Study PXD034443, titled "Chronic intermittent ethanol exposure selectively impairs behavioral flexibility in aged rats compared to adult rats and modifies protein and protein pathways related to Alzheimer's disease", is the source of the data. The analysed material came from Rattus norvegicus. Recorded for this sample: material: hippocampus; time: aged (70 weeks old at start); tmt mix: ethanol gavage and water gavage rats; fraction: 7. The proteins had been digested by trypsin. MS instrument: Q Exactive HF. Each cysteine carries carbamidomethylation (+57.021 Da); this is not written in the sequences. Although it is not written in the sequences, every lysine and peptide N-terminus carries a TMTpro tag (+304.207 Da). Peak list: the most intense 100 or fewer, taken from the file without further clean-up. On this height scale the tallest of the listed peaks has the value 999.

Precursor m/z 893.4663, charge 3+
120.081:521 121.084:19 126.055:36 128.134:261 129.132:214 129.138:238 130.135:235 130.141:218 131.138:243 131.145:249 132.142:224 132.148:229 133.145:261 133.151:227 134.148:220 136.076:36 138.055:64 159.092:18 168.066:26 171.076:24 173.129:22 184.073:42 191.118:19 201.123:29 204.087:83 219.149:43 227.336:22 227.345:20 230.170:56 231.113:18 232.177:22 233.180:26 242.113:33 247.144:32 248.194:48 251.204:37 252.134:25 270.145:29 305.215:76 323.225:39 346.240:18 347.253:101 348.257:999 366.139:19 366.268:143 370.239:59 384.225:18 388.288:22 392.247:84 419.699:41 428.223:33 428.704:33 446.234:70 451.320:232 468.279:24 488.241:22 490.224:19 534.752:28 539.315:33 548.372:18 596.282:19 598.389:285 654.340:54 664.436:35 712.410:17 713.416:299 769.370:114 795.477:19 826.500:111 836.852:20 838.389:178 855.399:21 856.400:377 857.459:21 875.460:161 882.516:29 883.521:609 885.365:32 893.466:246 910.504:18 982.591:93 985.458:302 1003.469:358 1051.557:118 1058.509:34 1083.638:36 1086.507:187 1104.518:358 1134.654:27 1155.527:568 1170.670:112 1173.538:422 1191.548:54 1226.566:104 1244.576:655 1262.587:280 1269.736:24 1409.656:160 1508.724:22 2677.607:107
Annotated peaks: F immonium = 120.081; F immonium iso1 = 121.084; reporter ion = 128.134; reporter ion = 129.132; reporter ion = 129.138; reporter ion = 130.135; reporter ion = 130.141; reporter ion = 131.138; reporter ion = 131.145; reporter ion = 132.142; reporter ion = 132.148; reporter ion = 133.145; reporter ion = 133.151; reporter ion = 134.148; Y immonium = 136.076; internal TV-CO = 173.129; internal TV = 201.123; internal FV-CO = 219.149; internal FV = 247.144; intact tag = 305.215; y1 = 451.320; b1 = 468.279; b2 = 539.315; y2 = 598.389; b3 = 654.340; y3 = 713.416; b4 = 769.370; y4 = 826.500; b5-H2O = 838.389; b5 = 856.400; y5 = 883.521; precursor+++ = 893.466; y6 = 982.591; b6-H2O = 985.458; b6 = 1003.469; y7 = 1083.638; b7-H2O = 1086.507; b7 = 1104.518; y8 = 1170.670; b8-H2O = 1173.538; b8 = 1191.548; b9-H2O = 1244.576; b9 = 1262.587; y9 = 1269.736; b10 = 1409.656; b11 = 1508.724
Best hit: YADDSFTSAFVSTVGIDFK, probability 99%
Formula: C111[13C]14H186N22[15N]4O38
Calculated monoisotopic mass: 2677.3772 Da
Bonds covered: 18 of 18
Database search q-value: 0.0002
Organism: Rattus norvegicus
Residues the ladder does not order: none